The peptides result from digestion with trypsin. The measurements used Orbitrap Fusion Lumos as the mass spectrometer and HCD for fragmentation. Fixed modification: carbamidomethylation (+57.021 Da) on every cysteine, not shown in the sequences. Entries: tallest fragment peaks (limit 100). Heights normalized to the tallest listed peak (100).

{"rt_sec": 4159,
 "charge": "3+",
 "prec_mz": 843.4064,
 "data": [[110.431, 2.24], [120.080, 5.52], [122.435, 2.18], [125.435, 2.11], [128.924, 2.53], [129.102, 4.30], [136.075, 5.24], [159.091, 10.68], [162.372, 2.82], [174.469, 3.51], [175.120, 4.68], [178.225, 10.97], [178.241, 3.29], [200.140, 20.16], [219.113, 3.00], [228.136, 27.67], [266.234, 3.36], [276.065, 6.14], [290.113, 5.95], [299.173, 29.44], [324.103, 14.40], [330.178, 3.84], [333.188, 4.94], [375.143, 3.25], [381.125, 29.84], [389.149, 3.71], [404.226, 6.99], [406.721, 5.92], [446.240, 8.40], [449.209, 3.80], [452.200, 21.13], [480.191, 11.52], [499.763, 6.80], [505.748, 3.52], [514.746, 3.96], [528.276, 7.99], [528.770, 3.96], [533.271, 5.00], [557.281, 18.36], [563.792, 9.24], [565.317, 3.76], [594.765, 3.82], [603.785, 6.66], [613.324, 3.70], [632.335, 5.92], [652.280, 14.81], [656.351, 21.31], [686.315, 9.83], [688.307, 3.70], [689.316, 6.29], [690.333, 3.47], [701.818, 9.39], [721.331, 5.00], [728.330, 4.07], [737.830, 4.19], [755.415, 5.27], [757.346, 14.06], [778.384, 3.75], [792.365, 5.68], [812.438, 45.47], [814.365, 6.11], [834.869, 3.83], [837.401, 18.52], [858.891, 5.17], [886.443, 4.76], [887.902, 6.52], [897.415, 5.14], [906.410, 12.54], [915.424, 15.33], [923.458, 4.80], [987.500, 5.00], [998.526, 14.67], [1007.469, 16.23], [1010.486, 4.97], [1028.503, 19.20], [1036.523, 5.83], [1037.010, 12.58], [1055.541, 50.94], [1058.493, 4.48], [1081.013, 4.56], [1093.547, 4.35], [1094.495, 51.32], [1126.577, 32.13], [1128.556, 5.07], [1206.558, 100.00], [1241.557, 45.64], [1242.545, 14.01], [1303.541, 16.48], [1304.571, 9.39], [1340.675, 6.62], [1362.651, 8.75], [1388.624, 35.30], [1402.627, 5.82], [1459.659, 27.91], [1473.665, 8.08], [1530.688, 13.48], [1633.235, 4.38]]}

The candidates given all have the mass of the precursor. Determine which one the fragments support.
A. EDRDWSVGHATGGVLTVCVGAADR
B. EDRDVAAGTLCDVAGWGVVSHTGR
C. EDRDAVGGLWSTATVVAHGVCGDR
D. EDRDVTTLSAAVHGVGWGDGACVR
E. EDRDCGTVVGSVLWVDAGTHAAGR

Option B. b and y ion matches: 1 for A, 30 for B, 3 for C, 1 for D and 3 for E.

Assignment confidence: secure
Peak annotations:
immonium W: 159.091
y1: 175.120
internal-VAG: 228.136
internal-VAAG: 299.173
y3: 333.188
internal-LCD: 389.149
y8++: 406.721
b9-H2O++: 449.209
y9++: 499.763
b10-H2O++: 505.748
b10++: 514.746
y10++: 528.276
y5: 557.281
y11++: 563.792
b11++: 594.765
y12++: 613.324
b12++: 652.280
y6: 656.351
b6: 686.315
b13++: 701.818
b14-H2O++: 728.330
y7: 755.415
b7: 757.346
y8: 812.438
b8: 814.365
precursor-H2O+++: 837.401
b16++: 858.891
y17++: 886.443
b9-H2O: 897.415
b9: 915.424
y9: 998.526
b10-H2O: 1010.486
b10: 1028.503
y10: 1055.541
y11: 1126.577
b12: 1303.541
y13: 1340.675
b13: 1402.627
b14: 1473.665
b15: 1530.688
Probable co-eluting peptide: YCGVPGEYWLGNDR (2+, m/z 843.38): b2 324.103, b3 381.125, b4 480.191, y10 1206.558, y12 1362.651